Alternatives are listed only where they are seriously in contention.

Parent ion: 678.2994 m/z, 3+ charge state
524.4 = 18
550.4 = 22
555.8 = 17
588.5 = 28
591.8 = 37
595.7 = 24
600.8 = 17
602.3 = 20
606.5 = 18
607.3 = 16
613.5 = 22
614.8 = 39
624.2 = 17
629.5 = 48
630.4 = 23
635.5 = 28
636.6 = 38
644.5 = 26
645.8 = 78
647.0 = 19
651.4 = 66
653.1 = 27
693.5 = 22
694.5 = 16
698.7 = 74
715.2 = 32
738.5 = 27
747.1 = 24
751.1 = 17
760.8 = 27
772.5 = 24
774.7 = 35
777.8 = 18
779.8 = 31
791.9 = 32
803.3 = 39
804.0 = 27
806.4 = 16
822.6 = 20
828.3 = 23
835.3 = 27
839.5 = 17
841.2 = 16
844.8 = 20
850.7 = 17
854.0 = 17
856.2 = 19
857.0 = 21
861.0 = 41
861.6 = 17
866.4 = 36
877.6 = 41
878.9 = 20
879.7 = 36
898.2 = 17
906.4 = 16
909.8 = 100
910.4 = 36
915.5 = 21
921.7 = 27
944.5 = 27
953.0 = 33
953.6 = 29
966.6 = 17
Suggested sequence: KSPDGEGTATWEHWEM[Oxidation]R, near certain
Modified residues: oxidation on M16; Protein match: Small ribosomal subunit protein uS10 (rps10p, A0A384LFL3); Residues: 51-67; Taxon: Haloferax volcanii
Ions assigned:
595.7 → y8^2
803.3 → y13^2
861.0 → y14^2
909.8 → y15^2
953.0 → y16^2
944.5 → b10
698.7 → b13^2
791.9 → b14^2
774.7 → y12^2 or y5

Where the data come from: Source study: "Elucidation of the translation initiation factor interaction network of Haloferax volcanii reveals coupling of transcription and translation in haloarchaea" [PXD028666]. The sample is from Haloferax volcanii. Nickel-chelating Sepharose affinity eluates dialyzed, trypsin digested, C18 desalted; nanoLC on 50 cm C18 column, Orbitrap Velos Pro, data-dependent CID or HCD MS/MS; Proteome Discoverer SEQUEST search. Enzyme: trypsin. MS2 spectra: CID, acquired on LTQ Orbitrap Velos. The fragment scans are low resolution (about ±0.5 m/z).